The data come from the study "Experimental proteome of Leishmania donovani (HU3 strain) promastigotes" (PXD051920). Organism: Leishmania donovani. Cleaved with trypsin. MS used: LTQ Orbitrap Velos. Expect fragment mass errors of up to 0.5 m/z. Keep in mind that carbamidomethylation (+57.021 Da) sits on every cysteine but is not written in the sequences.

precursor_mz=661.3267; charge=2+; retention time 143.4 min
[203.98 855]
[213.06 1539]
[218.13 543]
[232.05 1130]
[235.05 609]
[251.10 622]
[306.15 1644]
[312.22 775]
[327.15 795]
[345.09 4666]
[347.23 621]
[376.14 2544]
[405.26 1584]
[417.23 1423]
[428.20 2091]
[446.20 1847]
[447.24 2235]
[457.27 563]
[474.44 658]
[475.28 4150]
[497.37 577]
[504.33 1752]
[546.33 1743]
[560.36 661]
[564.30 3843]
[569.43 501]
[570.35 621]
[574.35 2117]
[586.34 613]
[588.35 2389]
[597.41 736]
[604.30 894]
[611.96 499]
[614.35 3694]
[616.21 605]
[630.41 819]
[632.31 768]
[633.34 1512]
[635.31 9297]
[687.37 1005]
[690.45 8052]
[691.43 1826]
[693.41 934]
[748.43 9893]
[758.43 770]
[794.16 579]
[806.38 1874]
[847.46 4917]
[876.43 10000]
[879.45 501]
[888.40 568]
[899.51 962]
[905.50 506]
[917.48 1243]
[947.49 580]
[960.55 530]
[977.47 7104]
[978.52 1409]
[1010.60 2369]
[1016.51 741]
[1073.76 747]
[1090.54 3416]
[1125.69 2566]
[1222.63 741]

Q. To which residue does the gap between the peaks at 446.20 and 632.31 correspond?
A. Subtraction gives 186.11, which matches the residue mass of tryptophan (W) (186.08).

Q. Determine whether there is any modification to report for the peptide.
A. Nope.

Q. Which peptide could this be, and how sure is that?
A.
#1 CALTWGEVVMR - confident

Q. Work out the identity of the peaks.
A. 306.15 -> y2; 405.26 -> y3; 504.33 -> y4; 633.34 -> y5; 690.45 -> y6; 876.43 -> y7; 977.47 -> y8; 1090.54 -> y9; 232.05 -> b2; 345.09 -> b3; 446.20 -> b4; 632.31 -> b5; 917.48 -> b8; 1016.51 -> b9; 960.55 -> y8-NH3; 327.15 -> b3-H2O; 428.20 -> b4-H2O; 614.35 -> b5-H2O; 203.98 -> a2; 604.30 -> a5; 691.43 -> y6 iso1; 978.52 -> y8 iso1

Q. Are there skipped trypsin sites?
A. No site was missed.

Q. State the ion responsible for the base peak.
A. That peak, m/z 876.43, is y7: the last 7 residues (WGEVVMR), charge 1+.

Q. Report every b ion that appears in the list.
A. b2, b3, b4, b5, b8 and b9.